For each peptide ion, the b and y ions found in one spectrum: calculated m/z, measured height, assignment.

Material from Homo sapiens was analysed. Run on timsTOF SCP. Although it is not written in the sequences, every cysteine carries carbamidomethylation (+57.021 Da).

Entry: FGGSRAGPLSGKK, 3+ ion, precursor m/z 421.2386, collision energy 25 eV
275.208 Th, 9 "y2"
315.203 Th, 13 "y6(2+)"
332.229 Th, 8 "y3"
365.685 Th, 9 "b8(2+)"
419.261 Th, 22 "y4"
422.227 Th, 17 "b9(2+)"
494.254 Th, 2 "b11(2+)"
500.799 Th, 11 "y10(2+)"
529.309 Th, 26 "y11(2+)"
532.345 Th, 10 "y5"
557.820 Th, 100 "y12(2+)"
558.301 Th, 15 "b12(2+)"
629.398 Th, 11 "y6"
633.310 Th, 20 "b7"
686.420 Th, 14 "y7"
730.363 Th, 14 "b8"
757.457 Th, 5 "y8"
843.447 Th, 12 "b9"
987.501 Th, 8 "b11"

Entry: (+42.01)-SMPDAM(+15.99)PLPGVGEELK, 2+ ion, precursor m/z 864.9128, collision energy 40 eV
358.143 Th, 37 "b3"
473.170 Th, 65 "b4"
544.207 Th, 61 "b5"
575.304 Th, 100 "y5"
788.295 Th, 23 "b7"
828.446 Th, 69 "y8"
901.379 Th, 43 "b8"
1038.583 Th, 50 "y10"

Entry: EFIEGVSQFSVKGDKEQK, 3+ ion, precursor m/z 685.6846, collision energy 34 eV
277.118 Th, 100 "b2"
390.202 Th, 30 "b3"
404.214 Th, 17 "y3"
509.780 Th, 64 "y9(2+)"
675.335 Th, 14 "b6"
690.859 Th, 50 "y12(2+)"
768.904 Th, 74 "y14(2+)"
833.426 Th, 52 "y15(2+)"
889.968 Th, 45 "y16(2+)"

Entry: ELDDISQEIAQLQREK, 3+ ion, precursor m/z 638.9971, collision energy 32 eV
243.134 Th, 20 "b2"
432.257 Th, 13 "y3"
436.751 Th, 23 "y7(2+)"
473.188 Th, 15 "b4"
493.293 Th, 17 "y8(2+)"
557.814 Th, 18 "y9(2+)"
560.315 Th, 30 "y4"
621.844 Th, 35 "y10(2+)"
665.360 Th, 100 "y11(2+)"
673.399 Th, 16 "y5"
721.902 Th, 27 "y12(2+)"
779.415 Th, 33 "y13(2+)"
801.362 Th, 24 "b7"
801.458 Th, 28 "y6"
836.929 Th, 29 "y14(2+)"
872.495 Th, 25 "y7"
884.939 Th, 22 "b15(2+)"
893.471 Th, 18 "y15(2+)"
985.579 Th, 12 "y8"
1114.621 Th, 6 "y9"
1329.712 Th, 13 "y11"

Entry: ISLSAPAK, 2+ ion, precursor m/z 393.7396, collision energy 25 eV
315.203 Th, 100 "y3"
386.240 Th, 43 "y4"
472.277 Th, 45 "b5"
473.272 Th, 61 "y5"
586.356 Th, 42 "y6"
673.388 Th, 61 "y7"

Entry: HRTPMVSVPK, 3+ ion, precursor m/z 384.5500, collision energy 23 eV
244.166 Th, 23 "y2"
312.158 Th, 68 "b5(2+)"
361.692 Th, 50 "b6(2+)"
395.215 Th, 47 "b3"
405.208 Th, 68 "b7(2+)"
430.266 Th, 57 "y4"
503.269 Th, 4 "b9(2+)"
507.792 Th, 53 "y9(2+)"
529.334 Th, 100 "y5"
623.308 Th, 37 "b5"
660.375 Th, 32 "y6"
722.377 Th, 49 "b6"
809.409 Th, 30 "b7"
908.477 Th, 19 "b8"

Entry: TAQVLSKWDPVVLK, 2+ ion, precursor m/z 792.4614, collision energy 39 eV
260.197 Th, 42 "y2"
301.151 Th, 84 "b3"
359.265 Th, 75 "y3"
400.219 Th, 49 "b4"
458.334 Th, 22 "y4"
513.303 Th, 39 "b5"
555.386 Th, 100 "y5"
600.335 Th, 19 "b6"
670.413 Th, 14 "y6"
728.430 Th, 32 "b7"
856.493 Th, 33 "y7"
984.588 Th, 29 "y8"
1029.536 Th, 30 "b9"
1071.620 Th, 12 "y9"
1126.589 Th, 30 "b10"
1184.704 Th, 25 "y10"
1283.772 Th, 9 "y11"
1324.726 Th, 20 "b12"

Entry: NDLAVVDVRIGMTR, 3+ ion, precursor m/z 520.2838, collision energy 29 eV
276.167 Th, 66 "y2"
343.161 Th, 62 "b3"
414.198 Th, 25 "b4"
416.745 Th, 100 "y7(2+)"
474.258 Th, 40 "y8(2+)"
523.792 Th, 59 "y9(2+)"
573.327 Th, 58 "y10(2+)"
577.313 Th, 38 "y5"
608.845 Th, 39 "y11(2+)"
665.387 Th, 58 "y12(2+)"